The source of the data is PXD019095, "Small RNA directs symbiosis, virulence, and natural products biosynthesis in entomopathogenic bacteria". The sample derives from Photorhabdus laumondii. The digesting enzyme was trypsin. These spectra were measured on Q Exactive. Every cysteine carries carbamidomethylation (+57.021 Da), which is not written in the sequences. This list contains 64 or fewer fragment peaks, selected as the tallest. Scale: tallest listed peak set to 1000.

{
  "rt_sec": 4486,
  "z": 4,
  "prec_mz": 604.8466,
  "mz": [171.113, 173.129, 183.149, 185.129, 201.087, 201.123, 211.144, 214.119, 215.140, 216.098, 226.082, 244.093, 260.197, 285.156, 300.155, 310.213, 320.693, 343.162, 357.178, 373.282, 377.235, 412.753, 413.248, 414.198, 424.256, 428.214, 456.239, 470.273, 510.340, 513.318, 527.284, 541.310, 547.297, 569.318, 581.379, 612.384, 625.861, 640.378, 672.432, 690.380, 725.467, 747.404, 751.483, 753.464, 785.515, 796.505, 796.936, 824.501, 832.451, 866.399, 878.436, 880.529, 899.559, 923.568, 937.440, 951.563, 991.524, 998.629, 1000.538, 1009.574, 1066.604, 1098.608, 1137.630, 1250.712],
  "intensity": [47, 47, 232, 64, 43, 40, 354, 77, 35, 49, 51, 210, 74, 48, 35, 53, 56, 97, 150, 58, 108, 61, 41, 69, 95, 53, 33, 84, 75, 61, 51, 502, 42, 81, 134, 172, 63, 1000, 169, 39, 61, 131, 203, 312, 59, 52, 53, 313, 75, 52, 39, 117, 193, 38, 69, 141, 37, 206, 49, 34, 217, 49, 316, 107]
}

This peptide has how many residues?
The peptide has 23 residues.

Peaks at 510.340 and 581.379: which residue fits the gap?
The residue matching the gap of 71.039 is alanine (A), residue mass 71.037.

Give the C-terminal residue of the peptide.
K, that is, lysine.

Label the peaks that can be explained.
260.20 is y2; 373.28 is y3; 510.34 is y4; 581.38 is y5; 751.48 is y7; 880.53 is y8; 951.56 is y9; 1137.63 is y11; 569.32 is y11(2+); 1250.71 is y12; 625.86 is y12(2+); 690.38 is y13(2+); 747.40 is y14(2+); 796.94 is y15(2+); 832.45 is y16(2+); 470.27 is b4; 541.31 is b5; 640.38 is b6; 320.69 is b6(2+); 753.46 is b7; 377.24 is b7(2+); 824.50 is b8; 412.75 is b8(2+); 923.57 is b9; 513.32 is a5; 612.38 is a6; 725.47 is a7; 796.51 is a8; 171.11 is int AV; 185.13 is int IA; 201.09 is int AE; 214.12 is int VN; 216.10 is int NE-CO; 226.08 is int NE-H2O; 244.09 is int NE; 285.16 is int AVN; 300.16 is int LAD; 343.16 is int VNE; 357.18 is int NEL; 414.20 is int AVNE; 428.21 is int NELA; 456.24 is int VNEL; 413.25 is b8(2+) 13C

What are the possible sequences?
RAEIAVIAVNELADAEGIAHLLK [0.99]

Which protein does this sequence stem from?
D-erythrose-4-phosphate dehydrogenase (epd, Q7N7Z6), residues 27 to 49.

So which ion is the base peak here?
At m/z 640.378 the ion is b6, which denotes the first 6 residues (RAEIAV), charge 1+.

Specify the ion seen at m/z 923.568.
The peak at m/z 923.568 is assigned to b9, which represents the first 9 residues (RAEIAVIAV), charge 1+.

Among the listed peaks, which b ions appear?
b4, b5, b6, b7, b8 and b9.